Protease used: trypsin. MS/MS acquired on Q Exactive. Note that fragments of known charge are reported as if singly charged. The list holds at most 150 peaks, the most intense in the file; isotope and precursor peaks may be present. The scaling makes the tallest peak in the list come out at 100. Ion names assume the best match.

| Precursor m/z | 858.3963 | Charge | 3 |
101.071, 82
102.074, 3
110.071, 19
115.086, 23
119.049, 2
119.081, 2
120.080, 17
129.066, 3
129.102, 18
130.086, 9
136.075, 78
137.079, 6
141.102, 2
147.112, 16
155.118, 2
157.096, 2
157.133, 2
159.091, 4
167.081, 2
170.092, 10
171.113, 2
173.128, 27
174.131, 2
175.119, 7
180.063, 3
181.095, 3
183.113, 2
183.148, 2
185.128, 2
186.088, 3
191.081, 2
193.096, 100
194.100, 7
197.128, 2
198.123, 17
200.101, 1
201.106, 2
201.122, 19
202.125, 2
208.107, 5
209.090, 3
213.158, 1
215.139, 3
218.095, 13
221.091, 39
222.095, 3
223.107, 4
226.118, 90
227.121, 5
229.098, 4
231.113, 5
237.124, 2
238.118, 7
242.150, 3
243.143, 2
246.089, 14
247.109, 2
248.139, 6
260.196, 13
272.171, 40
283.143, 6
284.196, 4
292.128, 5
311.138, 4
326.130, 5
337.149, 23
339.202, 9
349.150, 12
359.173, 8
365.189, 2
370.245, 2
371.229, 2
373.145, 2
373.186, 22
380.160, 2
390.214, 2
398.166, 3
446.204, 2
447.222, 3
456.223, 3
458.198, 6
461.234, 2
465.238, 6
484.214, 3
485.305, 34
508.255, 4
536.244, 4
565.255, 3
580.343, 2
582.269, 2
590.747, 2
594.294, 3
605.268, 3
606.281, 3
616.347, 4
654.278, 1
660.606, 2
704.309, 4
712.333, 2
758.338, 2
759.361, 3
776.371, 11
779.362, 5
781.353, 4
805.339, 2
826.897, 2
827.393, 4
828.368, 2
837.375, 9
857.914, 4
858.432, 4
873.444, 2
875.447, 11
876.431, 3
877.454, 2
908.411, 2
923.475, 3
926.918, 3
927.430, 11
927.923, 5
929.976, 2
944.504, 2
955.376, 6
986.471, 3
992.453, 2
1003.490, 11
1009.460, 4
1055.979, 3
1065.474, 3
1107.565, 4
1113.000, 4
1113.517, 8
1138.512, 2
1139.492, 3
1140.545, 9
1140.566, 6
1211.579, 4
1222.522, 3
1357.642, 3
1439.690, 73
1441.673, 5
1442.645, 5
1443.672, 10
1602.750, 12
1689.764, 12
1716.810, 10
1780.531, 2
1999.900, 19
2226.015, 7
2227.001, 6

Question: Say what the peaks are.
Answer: 147.112 (y1); 260.196 (y2); 485.305 (y4); 616.347 (y5); 776.371 (y6); 875.447 (y7); 1003.490 (y8); 1140.566 (y9); 1211.579 (y10); 1439.690 (y12); 1602.750 (y13); 1689.764 (y14); 926.918 (y15^2+); 1999.900 (y16); 1113.000 (y18^2+); 221.091 (b2); 349.150 (b3); 446.204 (b4); 129.102 (y1-H2O); 130.086 (y1-NH3); 370.245 (y3-H2O); 371.229 (y3-NH3); 759.361 (y6-NH3); 986.471 (y8-NH3); 1055.979 (y17-NH3^2+); 704.309 (b6-NH3); 193.096 (a2); 198.123 (int(QP-CO)); 201.106 (int(PM-CO)); 226.118 (int(QP)); 229.098 (int(PM)); 242.150 (int(QL)); 283.143 (int(FY-CO)); 292.128 (int(YQ)); 311.138 (int(FY)); 339.202 (int(PQL)); 365.189 (int(HQV)); 373.186 (int(PQF)); 380.160 (int(FYS-H2O)); 398.166 (int(FYS)); 536.244 (int(PQFY)); 565.255 (int(PMAHQ)); 101.071 (immonium Q); 110.071 (immonium H); 120.080 (immonium F); 136.075 (immonium Y); 102.074 (immonium Q M+1); 137.079 (immonium Y M+1); 194.100 (a2 M+1); 222.095 (b2 M+1); 227.121 (int(QP) M+1)

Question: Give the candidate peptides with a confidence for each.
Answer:
  GYQPQFYSYPMAHQVC(cam)MPQLK | 0.99

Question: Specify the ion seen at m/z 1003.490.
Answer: The annotation at m/z 1003.490 is y8, which stands for the last 8 residues (QVCMPQLK), charge 1+.